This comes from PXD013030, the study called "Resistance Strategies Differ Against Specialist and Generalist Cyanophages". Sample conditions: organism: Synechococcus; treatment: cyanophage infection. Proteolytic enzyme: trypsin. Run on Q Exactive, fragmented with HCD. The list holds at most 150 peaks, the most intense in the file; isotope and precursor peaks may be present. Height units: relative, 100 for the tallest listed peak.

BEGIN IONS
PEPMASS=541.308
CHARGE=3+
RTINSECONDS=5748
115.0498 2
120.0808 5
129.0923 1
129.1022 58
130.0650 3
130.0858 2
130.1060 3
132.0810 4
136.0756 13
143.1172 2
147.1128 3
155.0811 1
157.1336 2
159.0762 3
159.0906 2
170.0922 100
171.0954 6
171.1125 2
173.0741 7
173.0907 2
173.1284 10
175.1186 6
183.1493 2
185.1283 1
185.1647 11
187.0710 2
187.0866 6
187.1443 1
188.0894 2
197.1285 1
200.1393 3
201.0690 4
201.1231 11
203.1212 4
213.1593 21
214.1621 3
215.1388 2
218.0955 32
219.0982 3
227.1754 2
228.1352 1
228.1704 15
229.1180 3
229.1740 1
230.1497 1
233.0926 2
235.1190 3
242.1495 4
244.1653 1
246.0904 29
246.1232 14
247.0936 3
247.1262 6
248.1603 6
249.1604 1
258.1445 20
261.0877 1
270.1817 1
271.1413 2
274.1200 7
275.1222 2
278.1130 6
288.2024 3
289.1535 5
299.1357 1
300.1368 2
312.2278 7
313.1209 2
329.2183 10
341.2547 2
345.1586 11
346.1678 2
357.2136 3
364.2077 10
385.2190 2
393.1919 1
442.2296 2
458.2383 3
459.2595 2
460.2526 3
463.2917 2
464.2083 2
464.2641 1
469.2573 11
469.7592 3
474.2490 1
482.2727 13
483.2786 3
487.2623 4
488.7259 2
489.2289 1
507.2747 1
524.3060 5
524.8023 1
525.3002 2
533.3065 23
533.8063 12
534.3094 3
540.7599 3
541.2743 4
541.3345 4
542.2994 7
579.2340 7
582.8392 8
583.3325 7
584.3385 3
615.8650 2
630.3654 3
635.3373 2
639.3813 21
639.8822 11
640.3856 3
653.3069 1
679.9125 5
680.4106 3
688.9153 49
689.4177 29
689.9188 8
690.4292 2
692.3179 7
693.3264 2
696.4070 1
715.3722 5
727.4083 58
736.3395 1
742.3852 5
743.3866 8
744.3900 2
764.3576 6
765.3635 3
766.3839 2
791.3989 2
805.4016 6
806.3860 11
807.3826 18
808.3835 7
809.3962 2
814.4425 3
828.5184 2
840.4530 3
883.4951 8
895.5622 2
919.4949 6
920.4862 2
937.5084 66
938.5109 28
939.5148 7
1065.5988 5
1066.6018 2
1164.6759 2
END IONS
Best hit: [Carbamidomethyl]-GMVLVKPGSITPHTK - 70% / GM[Carbamidomethyl]VLVKPGSITPHTK - 10%
The fragments leave the site open.
Fragment assignments, taking the likeliest candidate:
mz,ion
937.51,y9
129.10,y1-H2O
688.92,y13^2
218.10,a2
689.42,y13^2 13C
246.09,b2
938.51,y9 13C
533.31,y10^2
639.38,y12^2
258.14,int(GSI)
482.27,y4
533.81,y10^2 13C
639.88,y12^2 13C
345.16,b3
469.26,y9^2
689.92,y13^2 13C2
582.84,y11^2
939.51,y9 13C2
312.23,int(VLV)
919.49,y9-H2O
248.16,y2
679.91,y13-H2O^2
1065.60,y10
147.11,y1
130.11,y1-H2O 13C
469.76,y9^2 13C
840.45,y8
483.28,y4 13C
534.31,y10^2 13C2
680.41,y13-H2O^2 13C
247.09,b2 13C
460.25,y9-H2O^2
219.10,a2 13C
458.24,b4
640.39,y12^2 13C2
130.09,y1-NH3
1164.68,y11
920.49,y9-NH3
115.05,b1
1066.60,y10 13C
385.22,y3
341.25,int(LVK)
230.15,y2-H2O
696.41,y6
464.26,y4-H2O